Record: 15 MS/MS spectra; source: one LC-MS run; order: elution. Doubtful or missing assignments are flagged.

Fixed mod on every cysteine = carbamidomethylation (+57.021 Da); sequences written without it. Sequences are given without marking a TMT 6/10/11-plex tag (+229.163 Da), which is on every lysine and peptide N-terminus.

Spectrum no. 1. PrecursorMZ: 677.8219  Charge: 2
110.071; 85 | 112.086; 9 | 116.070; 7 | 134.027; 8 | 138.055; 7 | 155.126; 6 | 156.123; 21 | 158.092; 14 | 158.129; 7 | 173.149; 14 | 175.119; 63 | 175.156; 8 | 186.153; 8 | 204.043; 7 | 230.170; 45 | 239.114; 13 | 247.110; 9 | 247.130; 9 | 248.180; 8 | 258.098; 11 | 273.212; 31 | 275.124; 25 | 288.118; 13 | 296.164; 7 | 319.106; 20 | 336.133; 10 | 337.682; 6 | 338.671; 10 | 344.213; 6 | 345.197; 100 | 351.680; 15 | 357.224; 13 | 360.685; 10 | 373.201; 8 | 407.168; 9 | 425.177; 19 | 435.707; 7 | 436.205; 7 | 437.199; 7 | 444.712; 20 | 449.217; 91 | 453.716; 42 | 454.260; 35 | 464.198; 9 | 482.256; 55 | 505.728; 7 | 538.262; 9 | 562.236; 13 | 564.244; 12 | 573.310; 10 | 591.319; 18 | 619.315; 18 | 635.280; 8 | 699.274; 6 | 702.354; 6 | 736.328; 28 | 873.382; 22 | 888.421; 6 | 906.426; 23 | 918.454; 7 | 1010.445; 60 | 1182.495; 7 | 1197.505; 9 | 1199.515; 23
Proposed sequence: not identified
Neutral mass: 1353.629 Da

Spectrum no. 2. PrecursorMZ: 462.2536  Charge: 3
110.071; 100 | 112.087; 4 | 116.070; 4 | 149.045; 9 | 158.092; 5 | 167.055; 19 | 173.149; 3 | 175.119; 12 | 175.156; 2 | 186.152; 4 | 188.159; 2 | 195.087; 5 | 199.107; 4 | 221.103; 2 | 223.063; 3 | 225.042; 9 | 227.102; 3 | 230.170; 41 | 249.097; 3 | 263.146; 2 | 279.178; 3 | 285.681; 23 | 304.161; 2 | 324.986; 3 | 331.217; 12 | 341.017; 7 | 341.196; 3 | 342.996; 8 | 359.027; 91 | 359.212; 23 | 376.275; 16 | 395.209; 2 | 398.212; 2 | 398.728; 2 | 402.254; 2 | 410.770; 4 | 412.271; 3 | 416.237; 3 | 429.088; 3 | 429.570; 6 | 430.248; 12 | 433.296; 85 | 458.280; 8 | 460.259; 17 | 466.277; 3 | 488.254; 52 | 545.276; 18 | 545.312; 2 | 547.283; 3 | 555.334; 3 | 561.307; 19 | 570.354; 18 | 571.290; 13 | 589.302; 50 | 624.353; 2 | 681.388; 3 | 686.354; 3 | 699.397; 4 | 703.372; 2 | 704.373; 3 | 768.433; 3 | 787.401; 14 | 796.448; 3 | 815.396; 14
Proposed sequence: EQ[Deamidated]TPEHGK
Assignment confidence: very high, 99%
Monoisotopic mass: 1383.7400 Da
Matched intensity: 65%
Protein's organism: Homo sapiens
Neutral mass: 1383.739 Da
Stretches of unproven order: none
Fragment assignments:
y1: 376.28
y2: 433.30
y3: 570.35
y3++: 285.68
y4: 699.40
y5: 796.45
y5++: 398.73
b1: 359.21
b2: 488.25
b3: 589.30
b4: 686.35
b5: 815.40
y4-H2O: 681.39
y4-H2O++: 341.20
b3-H2O: 571.29
a1: 331.22
a2: 460.26
a3: 561.31
a5: 787.40
internal HG: 195.09
internal TP: 199.11
internal PE: 227.10
imm H: 110.07
tag ion: 230.17

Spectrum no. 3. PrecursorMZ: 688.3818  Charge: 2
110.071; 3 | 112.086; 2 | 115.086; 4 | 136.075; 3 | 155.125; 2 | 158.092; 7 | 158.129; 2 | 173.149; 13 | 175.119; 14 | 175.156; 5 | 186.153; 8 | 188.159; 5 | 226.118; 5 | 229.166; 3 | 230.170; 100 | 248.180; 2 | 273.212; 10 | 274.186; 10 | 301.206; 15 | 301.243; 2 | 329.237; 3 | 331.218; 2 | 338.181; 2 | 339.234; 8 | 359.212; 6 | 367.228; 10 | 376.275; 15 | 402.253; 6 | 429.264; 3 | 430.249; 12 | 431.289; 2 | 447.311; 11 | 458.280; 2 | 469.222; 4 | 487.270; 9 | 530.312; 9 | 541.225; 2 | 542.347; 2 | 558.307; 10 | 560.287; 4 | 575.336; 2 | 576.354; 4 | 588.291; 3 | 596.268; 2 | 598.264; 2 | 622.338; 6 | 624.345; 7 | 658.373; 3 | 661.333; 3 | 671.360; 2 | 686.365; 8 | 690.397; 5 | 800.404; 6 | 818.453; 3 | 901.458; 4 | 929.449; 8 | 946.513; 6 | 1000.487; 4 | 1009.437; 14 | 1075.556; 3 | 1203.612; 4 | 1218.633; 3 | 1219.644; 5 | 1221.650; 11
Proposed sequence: AEGAQNQ[Deamidated]AK
Assignment confidence: very high, 99%
Monoisotopic mass: 1374.7509 Da
Matched intensity: 55%
Protein's organism: Homo sapiens
Neutral mass: 1374.749 Da
Stretches of unproven order: none
Fragment assignments:
y1: 376.28
y2: 447.31
y3: 576.35
y4: 690.40
y5: 818.45
y7: 946.51
y8: 1075.56
b1: 301.21
b2: 430.25
b3: 487.27
b4: 558.31
b5: 686.37
b6: 800.40
b7: 929.45
b8: 1000.49
a1: 273.21
a2: 402.25
a4: 530.31
a5: 658.37
a7: 901.46
tag ion: 230.17

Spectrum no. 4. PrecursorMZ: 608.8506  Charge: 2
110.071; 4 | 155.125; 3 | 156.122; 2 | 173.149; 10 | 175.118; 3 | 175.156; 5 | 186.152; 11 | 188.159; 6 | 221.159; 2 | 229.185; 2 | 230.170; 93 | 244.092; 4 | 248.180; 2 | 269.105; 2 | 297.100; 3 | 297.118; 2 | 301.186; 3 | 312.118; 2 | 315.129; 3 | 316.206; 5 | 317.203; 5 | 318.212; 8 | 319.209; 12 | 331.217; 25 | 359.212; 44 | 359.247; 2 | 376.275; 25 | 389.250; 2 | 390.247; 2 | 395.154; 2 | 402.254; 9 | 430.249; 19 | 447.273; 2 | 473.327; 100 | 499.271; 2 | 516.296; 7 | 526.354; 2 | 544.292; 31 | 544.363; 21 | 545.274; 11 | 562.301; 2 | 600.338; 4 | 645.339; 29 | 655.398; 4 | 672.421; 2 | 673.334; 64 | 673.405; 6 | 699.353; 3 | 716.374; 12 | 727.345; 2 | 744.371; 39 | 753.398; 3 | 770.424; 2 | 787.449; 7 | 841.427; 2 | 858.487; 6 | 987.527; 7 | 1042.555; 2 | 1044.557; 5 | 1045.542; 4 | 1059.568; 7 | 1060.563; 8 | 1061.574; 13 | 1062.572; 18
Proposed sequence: EANQ[Deamidated]APK
Assignment confidence: high, 90%
Next best: EAN[Deamidated]QAPK, very low, 10%
The fragments leave the site open.
Monoisotopic mass: 1215.6865 Da
Matched intensity: 75%
Protein's organism: Homo sapiens
Neutral mass: 1215.687 Da
Stretches of unproven order: none
Fragment assignments for the leading candidate:
y1: 376.28
y2: 473.33
y3: 544.36
y4: 673.41
y5: 787.45
y6: 858.49
b1: 359.21
b2: 430.25
b3: 544.29
b4: 673.33
b5: 744.37
b6: 841.43
y1-NH3: 359.25
y3-H2O: 526.35
y4-H2O: 655.40
y5-NH3: 770.42
b5-NH3: 727.35
a1: 331.22
a2: 402.25
a3: 516.30
a4: 645.34
a5: 716.37
precursor-NH3++: 600.34
internal NQ[Deamidated]: 244.09
internal ANQ[Deamidated]: 315.13
tag ion: 230.17

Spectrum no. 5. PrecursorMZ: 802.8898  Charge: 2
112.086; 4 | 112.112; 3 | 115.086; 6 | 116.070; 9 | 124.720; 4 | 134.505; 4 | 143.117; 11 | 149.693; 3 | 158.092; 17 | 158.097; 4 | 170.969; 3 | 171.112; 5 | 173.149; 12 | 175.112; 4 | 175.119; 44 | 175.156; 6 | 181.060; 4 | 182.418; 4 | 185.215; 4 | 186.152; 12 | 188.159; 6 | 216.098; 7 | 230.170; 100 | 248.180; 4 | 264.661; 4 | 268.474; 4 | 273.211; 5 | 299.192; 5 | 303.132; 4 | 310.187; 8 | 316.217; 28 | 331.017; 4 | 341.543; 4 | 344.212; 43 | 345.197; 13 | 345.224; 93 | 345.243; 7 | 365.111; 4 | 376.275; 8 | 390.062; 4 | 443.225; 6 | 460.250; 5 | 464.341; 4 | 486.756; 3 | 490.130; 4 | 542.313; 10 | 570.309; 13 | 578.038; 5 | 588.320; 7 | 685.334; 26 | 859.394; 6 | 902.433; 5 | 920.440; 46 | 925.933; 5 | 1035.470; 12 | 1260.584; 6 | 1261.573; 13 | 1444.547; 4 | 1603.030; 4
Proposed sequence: NPQ[Deamidated]N[Deamidated]SSQSADGLR
Assignment confidence: high, 90%
Next best: N[Deamidated]PQN[Deamidated]SSQSADGLR, very low, 5%
The fragments leave the site open.
Monoisotopic mass: 1603.7641 Da
Matched intensity: 71%
Protein's organism: Homo sapiens
Neutral mass: 1603.765 Da
Stretches of unproven order: P2-Q3, Q7-A9, G11-L12
Fragment assignments for the leading candidate:
y1: 175.12
y3: 345.22
y4: 460.25
y9: 920.44
y10: 1035.47
y12: 1261.57
b1: 344.21
b3: 570.31
b4: 685.33
b6: 859.39
y1-NH3: 158.09
y4-NH3: 443.23
y9-H2O: 902.43
a1: 316.22
a3: 542.31
internal GL-CO: 143.12
internal GL: 171.11
internal SQ: 216.10
internal SSQ: 303.13
imm R-NH3: 112.09
tag ion: 230.17

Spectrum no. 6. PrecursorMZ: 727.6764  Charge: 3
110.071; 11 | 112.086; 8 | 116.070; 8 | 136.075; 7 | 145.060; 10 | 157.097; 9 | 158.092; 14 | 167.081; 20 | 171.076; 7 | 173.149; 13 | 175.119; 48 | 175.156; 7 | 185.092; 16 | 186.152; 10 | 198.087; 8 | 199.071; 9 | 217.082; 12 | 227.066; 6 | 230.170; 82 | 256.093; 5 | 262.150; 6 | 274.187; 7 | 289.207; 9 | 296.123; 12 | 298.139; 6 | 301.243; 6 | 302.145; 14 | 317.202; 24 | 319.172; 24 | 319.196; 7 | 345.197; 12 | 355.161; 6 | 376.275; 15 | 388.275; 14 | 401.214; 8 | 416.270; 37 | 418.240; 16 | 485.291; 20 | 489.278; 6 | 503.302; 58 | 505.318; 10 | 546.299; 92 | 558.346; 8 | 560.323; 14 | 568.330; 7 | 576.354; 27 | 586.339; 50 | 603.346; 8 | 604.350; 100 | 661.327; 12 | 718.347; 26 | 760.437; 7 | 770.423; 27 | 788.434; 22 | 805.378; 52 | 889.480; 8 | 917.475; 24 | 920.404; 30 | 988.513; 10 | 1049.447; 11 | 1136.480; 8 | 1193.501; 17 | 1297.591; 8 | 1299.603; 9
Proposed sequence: SVSTPSEAGSQ[Deamidated]DSGDGAVGSR
Assignment confidence: very high, 99%
Monoisotopic mass: 2180.0032 Da
Matched intensity: 82%
Protein's organism: Homo sapiens
Neutral mass: 2180.007 Da
Stretches of unproven order: P5-S6
Fragment assignments:
y1: 175.12
y2: 262.15
y3: 319.17
y4: 418.24
y5: 489.28
y6: 546.30
y7: 661.33
y8: 718.35
y9: 805.38
y10: 920.40
y11: 1049.45
y12: 1136.48
y13: 1193.50
b1: 317.20
b2: 416.27
b3: 503.30
b4: 604.35
b6: 788.43
b7: 917.48
b8: 988.51
y1-NH3: 158.09
y3-NH3: 302.15
y4-NH3: 401.21
b3-H2O: 485.29
b4-H2O: 586.34
b6-H2O: 770.42
a1: 289.21
a2: 388.28
a4: 576.35
a6: 760.44
a7: 889.48
internal GS: 145.06
internal VG: 157.10
internal PS-H2O: 167.08
internal PS: 185.09
internal SE-H2O: 199.07
internal SE: 217.08
imm R-NH3: 112.09
tag ion: 230.17

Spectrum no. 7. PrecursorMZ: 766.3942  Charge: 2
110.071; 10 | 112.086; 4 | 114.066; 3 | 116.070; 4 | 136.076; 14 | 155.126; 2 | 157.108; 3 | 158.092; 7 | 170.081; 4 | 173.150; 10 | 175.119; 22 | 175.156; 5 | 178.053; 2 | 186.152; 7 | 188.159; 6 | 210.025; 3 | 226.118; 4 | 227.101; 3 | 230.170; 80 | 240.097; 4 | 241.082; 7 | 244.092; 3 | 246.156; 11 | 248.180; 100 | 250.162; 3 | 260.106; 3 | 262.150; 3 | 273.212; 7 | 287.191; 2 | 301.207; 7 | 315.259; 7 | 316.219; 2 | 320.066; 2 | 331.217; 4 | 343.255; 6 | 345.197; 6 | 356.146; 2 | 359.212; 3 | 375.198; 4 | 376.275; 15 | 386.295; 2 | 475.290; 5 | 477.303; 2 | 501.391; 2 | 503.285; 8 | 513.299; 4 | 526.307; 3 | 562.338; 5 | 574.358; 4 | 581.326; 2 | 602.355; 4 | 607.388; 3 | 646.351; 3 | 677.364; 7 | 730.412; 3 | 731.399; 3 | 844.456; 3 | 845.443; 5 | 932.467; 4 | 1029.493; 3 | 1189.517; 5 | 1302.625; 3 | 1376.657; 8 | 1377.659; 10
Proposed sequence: LCVQN[Deamidated]SPQEAR
Assignment confidence: low, 55%
Next best: LCVQ[Deamidated]NSPQEAR, low, 40%
The fragments leave the site open.
Protein's organism: Homo sapiens
Neutral mass: 1530.774 Da
Fragment assignments for the leading candidate:
y1: 175.12
y2: 246.16
y3: 375.20
y9: 1029.49
y10: 1189.52
b1: 343.26
b2: 503.29
b3: 602.36
b4: 730.41
b5: 845.44
b6: 932.47
y1-H2O: 157.11
y1-NH3: 158.09
a1: 315.26
a2: 475.29
a3: 574.36
imm R-NH3: 112.09
tag ion: 230.17

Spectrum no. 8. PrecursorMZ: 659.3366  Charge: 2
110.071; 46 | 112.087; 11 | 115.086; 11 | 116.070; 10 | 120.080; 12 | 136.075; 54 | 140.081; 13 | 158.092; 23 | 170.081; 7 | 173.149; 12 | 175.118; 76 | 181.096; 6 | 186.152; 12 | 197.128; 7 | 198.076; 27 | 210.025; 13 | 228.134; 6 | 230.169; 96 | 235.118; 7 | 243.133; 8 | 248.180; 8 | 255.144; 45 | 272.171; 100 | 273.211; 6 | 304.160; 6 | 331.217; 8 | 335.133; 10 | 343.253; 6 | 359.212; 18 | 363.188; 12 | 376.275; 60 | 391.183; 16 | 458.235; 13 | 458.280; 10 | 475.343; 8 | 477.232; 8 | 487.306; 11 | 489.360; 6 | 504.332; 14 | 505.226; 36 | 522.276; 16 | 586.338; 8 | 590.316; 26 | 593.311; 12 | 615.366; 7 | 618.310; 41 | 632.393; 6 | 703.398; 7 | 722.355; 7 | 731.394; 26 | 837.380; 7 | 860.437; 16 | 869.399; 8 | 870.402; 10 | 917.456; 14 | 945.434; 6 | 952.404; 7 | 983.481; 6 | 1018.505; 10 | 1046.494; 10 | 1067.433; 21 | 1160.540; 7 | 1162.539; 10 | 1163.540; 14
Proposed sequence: CN[Deamidated]LLEGEPR
Assignment confidence: very high, 99%
Monoisotopic mass: 1316.6597 Da
Matched intensity: 48%
Protein's organism: Homo sapiens
Neutral mass: 1316.659 Da
Stretches of unproven order: C1-N2
Fragment assignments:
y1: 175.12
y2: 272.17
y4: 458.24
b2: 505.23
b3: 618.31
b4: 731.39
b5: 860.44
b6: 917.46
b7: 1046.49
y1-NH3: 158.09
y2-NH3: 255.14
a2: 477.23
a3: 590.32
a4: 703.40
a7: 1018.51
imm R-NH3: 112.09
tag ion: 230.17

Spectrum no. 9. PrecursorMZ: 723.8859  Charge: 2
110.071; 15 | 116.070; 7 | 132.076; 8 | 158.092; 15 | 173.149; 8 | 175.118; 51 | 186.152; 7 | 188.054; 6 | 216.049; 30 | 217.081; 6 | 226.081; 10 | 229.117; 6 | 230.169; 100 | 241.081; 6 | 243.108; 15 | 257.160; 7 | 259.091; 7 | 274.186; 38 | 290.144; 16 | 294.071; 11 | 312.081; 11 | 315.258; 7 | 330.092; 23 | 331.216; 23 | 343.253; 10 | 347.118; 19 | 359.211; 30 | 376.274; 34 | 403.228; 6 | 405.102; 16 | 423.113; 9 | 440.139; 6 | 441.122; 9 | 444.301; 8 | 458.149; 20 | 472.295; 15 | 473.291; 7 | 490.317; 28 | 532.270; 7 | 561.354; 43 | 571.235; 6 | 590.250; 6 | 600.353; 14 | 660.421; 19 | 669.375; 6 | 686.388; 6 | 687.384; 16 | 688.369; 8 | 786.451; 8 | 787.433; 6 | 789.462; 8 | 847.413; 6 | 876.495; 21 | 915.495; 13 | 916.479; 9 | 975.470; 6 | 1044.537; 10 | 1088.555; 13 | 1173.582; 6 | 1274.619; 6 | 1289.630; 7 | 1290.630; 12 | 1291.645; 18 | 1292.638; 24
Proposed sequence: ELQSVEQ[Deamidated]EVR
Assignment confidence: very high, 99%
Monoisotopic mass: 1445.7565 Da
Matched intensity: 42%
Protein's organism: Homo sapiens
Neutral mass: 1445.757 Da
Stretches of unproven order: none
Fragment assignments:
y1: 175.12
y2: 274.19
y3: 403.23
y4: 532.27
y7: 847.41
y8: 975.47
y9: 1088.56
b1: 359.21
b2: 472.30
b3: 600.35
b4: 687.38
b5: 786.45
b6: 915.50
b7: 1044.54
b8: 1173.58
y1-NH3: 158.09
y2-NH3: 257.16
b4-H2O: 669.38
a1: 331.22
a2: 444.30
tag ion: 230.17

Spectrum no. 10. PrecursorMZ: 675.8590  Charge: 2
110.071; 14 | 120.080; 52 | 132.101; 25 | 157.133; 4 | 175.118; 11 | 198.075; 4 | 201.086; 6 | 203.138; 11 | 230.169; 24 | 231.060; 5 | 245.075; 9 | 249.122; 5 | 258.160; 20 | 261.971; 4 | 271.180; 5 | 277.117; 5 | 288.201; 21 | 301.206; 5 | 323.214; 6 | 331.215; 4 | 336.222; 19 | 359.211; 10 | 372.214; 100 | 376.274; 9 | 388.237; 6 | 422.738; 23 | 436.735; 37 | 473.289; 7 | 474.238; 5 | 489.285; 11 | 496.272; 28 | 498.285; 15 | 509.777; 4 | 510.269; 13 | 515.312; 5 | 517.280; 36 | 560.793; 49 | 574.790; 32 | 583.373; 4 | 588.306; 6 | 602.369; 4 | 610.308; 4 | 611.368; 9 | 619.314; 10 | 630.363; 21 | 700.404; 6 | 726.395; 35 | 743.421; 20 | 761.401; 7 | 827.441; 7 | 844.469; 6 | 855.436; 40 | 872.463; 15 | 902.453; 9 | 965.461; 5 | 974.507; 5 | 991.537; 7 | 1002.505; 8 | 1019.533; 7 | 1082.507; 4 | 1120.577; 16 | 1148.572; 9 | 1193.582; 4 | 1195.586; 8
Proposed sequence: Q[Deamidated]RIDEFEAL
Assignment confidence: very high, 99%
Monoisotopic mass: 1349.7030 Da
Matched intensity: 57%
Protein's organism: Homo sapiens
Neutral mass: 1349.703 Da
Stretches of unproven order: I3-D4
Fragment assignments:
y1: 132.10
y2: 203.14
b1: 359.21
b2: 515.31
b4: 743.42
b4++: 372.21
b5: 872.46
b5++: 436.74
b6: 1019.53
b6++: 510.27
b7: 1148.57
b7++: 574.79
b8++: 610.31
b2-NH3: 498.29
b3-NH3: 611.37
b4-NH3: 726.40
b5-NH3: 855.44
b6-NH3: 1002.51
a1: 331.22
a5: 844.47
a6: 991.54
a7: 1120.58
internal EA: 201.09
internal DE: 245.08
internal EF-CO: 249.12
internal EF: 277.12
imm F: 120.08
tag ion: 230.17

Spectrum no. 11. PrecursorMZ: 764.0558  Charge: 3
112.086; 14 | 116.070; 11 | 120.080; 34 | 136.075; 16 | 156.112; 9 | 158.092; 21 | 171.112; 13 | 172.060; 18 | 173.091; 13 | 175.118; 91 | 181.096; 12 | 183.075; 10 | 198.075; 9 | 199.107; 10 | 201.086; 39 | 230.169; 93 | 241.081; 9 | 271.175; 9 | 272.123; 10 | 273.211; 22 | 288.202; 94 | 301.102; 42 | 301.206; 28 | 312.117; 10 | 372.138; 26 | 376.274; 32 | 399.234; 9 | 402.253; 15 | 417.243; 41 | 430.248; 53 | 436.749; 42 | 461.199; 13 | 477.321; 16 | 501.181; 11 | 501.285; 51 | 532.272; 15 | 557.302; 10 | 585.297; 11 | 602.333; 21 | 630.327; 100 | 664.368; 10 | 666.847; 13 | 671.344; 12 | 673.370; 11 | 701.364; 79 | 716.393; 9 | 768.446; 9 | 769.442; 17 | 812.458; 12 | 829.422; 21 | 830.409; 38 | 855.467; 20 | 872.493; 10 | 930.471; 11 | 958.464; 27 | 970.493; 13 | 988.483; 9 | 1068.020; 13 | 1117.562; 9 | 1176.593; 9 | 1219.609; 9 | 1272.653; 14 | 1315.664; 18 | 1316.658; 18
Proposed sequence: AQ[Deamidated]AEAQ[Deamidated]QPTFDALRDELR
Assignment confidence: low, 50%
Next best: AQ[Deamidated]AEAQQ[Deamidated]PTFDALRDELR, low, 50%
The fragments leave the site open.
Protein's organism: Homo sapiens
Neutral mass: 2289.146 Da
Fragment assignments for the leading candidate:
y1: 175.12
y2: 288.20
y3: 417.24
y4: 532.27
y7: 872.49
y7++: 436.75
y11++: 666.85
b1: 301.21
b2: 430.25
b3: 501.29
b4: 630.33
b5: 701.36
b6: 830.41
b7: 958.46
y1-NH3: 158.09
y2-NH3: 271.18
y3-H2O: 399.23
y5-NH3: 671.34
y7-NH3: 855.47
y8-NH3: 970.49
y9-NH3: 1117.56
y11-NH3: 1315.66
a1: 273.21
a2: 402.25
a4: 602.33
a5: 673.37
a7: 930.47
internal PT-CO: 171.11
internal Q[Deamidated]A-CO: 173.09
internal PT-H2O: 181.10
internal PT: 199.11
internal Q[Deamidated]A: 201.09
internal AEA: 272.12
internal PTFD: 461.20
imm R-NH3: 112.09
imm F: 120.08
tag ion: 230.17
y11-NH3 iso1: 1316.66

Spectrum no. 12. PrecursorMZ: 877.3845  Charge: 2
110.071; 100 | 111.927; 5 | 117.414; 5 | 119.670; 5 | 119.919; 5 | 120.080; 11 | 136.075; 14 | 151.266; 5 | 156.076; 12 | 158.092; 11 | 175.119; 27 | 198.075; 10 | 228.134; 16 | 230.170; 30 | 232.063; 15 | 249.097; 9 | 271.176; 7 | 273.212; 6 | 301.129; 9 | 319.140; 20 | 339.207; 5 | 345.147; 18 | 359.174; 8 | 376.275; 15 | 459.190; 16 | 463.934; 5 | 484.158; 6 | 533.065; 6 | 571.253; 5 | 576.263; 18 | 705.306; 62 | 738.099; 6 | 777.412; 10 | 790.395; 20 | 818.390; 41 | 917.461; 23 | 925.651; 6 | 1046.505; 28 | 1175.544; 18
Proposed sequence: ACDELVEEMEHY
Assignment confidence: very high, 99%
Monoisotopic mass: 1752.7538 Da
Matched intensity: 61%
Protein's organism: Homo sapiens
Neutral mass: 1752.754 Da
Cleavage: one end was not made by the enzyme
Stretches of unproven order: A1-D3, M9-E10, H11-Y12
Fragment assignments:
y2: 319.14
b3: 576.26
b4: 705.31
b5: 818.39
b6: 917.46
b7: 1046.51
b8: 1175.54
y2-H2O: 301.13
a1: 273.21
a5: 790.40
imm H: 110.07
imm Y: 136.08
tag ion: 230.17

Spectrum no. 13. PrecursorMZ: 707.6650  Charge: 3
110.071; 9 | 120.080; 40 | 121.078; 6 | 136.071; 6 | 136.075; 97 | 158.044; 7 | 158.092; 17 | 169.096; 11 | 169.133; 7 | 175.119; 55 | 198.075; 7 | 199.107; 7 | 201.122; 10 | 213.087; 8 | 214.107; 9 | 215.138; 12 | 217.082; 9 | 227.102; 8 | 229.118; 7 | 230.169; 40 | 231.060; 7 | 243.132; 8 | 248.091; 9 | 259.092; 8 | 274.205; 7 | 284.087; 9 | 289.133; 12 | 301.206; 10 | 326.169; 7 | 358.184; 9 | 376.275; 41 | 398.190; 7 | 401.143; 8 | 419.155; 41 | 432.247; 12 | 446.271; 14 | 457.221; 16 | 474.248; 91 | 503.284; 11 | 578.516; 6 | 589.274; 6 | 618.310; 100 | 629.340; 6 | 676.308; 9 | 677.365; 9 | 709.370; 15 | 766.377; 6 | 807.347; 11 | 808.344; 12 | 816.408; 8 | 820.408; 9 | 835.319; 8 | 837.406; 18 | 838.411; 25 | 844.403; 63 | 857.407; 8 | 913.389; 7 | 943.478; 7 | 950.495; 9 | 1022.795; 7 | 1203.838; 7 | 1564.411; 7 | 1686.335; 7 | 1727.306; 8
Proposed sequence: AMADPEVQ[Deamidated]Q[Deamidated]IMSDPAMR
Assignment confidence: moderate, 75%
Next best: AMADPEVQ[Deamidated]QIMSDPAMR picked at isotope +1, very low, 10%; AMADPEVQQ[Deamidated]IMSDPAMR picked at isotope +1, very low, 5%
Deamidation and a 13C precursor both add about 1 Da.
Protein's organism: Homo sapiens
Neutral mass: 2119.973 Da
Fragment assignments for the leading candidate:
y1: 175.12
y4: 474.25
y5: 589.27
y6: 676.31
y7: 807.35
b1: 301.21
b2: 432.25
b3: 503.28
b4: 618.31
b6: 844.40
b7: 943.48
y1-NH3: 158.09
y2-NH3: 289.13
y4-NH3: 457.22
y4-NH3++: 229.12
a6: 816.41
internal PEV: 326.17
tag ion: 230.17
y7 iso1: 808.34

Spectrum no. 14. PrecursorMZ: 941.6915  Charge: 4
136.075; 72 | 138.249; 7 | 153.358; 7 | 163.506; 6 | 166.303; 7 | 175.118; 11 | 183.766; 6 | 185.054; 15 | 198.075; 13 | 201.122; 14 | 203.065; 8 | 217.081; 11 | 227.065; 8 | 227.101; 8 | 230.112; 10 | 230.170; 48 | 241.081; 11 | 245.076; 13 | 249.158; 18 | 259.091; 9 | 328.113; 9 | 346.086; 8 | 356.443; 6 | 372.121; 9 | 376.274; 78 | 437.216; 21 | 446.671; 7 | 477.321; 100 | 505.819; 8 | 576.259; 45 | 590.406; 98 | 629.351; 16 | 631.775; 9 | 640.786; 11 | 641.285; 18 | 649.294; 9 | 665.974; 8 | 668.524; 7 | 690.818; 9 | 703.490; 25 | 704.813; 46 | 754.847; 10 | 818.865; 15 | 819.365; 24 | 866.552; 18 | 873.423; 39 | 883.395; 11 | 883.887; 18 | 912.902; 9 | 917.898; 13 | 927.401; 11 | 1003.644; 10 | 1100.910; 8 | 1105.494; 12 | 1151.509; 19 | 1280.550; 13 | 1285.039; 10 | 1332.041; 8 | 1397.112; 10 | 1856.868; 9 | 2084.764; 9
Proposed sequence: RQDEDYDEQVEESLQDEDDN[Deamidated]DVYILTK picked at isotope +1
Assignment confidence: low, 60%
Next best: RQDEDYDEQ[Deamidated]VEESLQDEDDNDVYILTK picked at isotope +1, very low, 25%
Protein's organism: Homo sapiens
Neutral mass: 3762.737 Da (M+1 peak)
Fragment assignments for the leading candidate:
y1: 376.27
y2: 477.32
y3: 590.41
y4: 703.49
y5: 866.55
b3: 629.35
b5: 873.42
b5++: 437.22
b7: 1151.51
b7++: 576.26
b8: 1280.55
b8++: 640.79
b9++: 704.81
b11++: 818.87
b8-H2O++: 631.78
b13-H2O++: 917.90
internal SL: 201.12
internal ES: 217.08
internal DE-H2O: 227.07
internal EE-H2O: 241.08
internal DE: 245.08
internal EE: 259.09
internal DDN[Deamidated]: 346.09
imm Y: 136.08
tag ion: 230.17
b8++ iso1: 641.29
b11++ iso1: 819.37

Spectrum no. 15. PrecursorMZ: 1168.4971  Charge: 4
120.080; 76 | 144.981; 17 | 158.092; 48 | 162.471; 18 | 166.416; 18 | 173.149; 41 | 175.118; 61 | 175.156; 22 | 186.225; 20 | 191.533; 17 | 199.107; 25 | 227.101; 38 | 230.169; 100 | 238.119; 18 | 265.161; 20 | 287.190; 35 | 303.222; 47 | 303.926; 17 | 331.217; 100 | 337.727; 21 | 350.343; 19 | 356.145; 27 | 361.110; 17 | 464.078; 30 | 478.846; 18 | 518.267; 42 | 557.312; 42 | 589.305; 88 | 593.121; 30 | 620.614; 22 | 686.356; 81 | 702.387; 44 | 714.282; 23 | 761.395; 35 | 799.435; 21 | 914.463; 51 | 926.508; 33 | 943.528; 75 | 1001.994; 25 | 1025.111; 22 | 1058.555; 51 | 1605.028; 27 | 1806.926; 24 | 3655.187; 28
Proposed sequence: TPEELDDS[Phospho]DFETEDFDVRS[Phospho]RTS[Phospho]VQTEDDQLIAGQSAR
Assignment confidence: very low, 10%
Next best: TPEELDDS[Phospho]DFETEDFDVRSRTS[Phospho]VQT[Phospho]EDDQLIAGQSAR, very low, 10%; TPEELDDS[Phospho]DFETEDFDVRS[Phospho]RTSVQT[Phospho]EDDQLIAGQSAR, very low, 10%; TPEELDDS[Phospho]DFETEDFDVRSRT[Phospho]S[Phospho]VQTEDDQLIAGQSAR, very low, 5%
The fragments leave the site open.
Neutral mass: 4669.959 Da
Fragment assignments for the leading candidate:
y1: 175.12
y5: 518.27
y6: 589.31
y7: 702.39
y9: 943.53
y10: 1058.56
b1: 331.22
b3: 557.31
b4: 686.36
b5: 799.44
b6: 914.46
y1-NH3: 158.09
y9-NH3: 926.51
a1: 303.22
internal PE-CO: 199.11
internal PE: 227.10
internal PEE: 356.15
imm F: 120.08
tag ion: 230.17

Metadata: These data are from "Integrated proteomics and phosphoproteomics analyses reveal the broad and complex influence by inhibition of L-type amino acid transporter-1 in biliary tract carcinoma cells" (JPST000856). Derived from Homo sapiens. Sample details: strain: HuCCT1; material: biliary tract cancer cells; extract: whole proteome. enzyme=trypsin. Spectra were acquired on Q Exactive.